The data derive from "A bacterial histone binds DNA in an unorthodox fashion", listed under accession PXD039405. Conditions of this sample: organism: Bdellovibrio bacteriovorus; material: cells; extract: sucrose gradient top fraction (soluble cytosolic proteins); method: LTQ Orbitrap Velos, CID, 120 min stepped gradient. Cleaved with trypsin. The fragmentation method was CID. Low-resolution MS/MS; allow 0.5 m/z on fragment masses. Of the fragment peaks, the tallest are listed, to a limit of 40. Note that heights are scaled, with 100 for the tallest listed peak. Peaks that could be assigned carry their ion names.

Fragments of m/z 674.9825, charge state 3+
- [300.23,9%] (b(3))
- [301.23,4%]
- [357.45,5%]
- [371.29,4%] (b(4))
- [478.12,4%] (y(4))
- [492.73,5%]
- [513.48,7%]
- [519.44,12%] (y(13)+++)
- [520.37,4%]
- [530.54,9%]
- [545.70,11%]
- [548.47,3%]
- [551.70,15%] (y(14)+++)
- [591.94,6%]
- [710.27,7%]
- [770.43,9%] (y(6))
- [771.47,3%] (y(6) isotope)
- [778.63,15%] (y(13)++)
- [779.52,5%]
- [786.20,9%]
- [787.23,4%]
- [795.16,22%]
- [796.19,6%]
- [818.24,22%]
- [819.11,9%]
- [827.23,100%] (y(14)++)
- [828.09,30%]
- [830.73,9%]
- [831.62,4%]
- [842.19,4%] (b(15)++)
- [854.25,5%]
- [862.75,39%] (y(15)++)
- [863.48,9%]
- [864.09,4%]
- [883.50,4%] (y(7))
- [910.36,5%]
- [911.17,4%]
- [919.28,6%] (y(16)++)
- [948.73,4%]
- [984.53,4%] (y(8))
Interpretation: DALAPHM[Oxidation]SAETLEYHHGK
Confidence in the match: almost certain, 99%
Alternative assignments: none
PTMs: oxidation on M7
Calculated monoisotopic mass: 2021.9265 Da
Matched intensity: 52%
Bond coverage: 9 of 17
Protein match: Superoxide dismutase (B9G79_07175, A0A1Z3N7C8)
Location: 13-30
Measured neutral mass: 2021.926 Da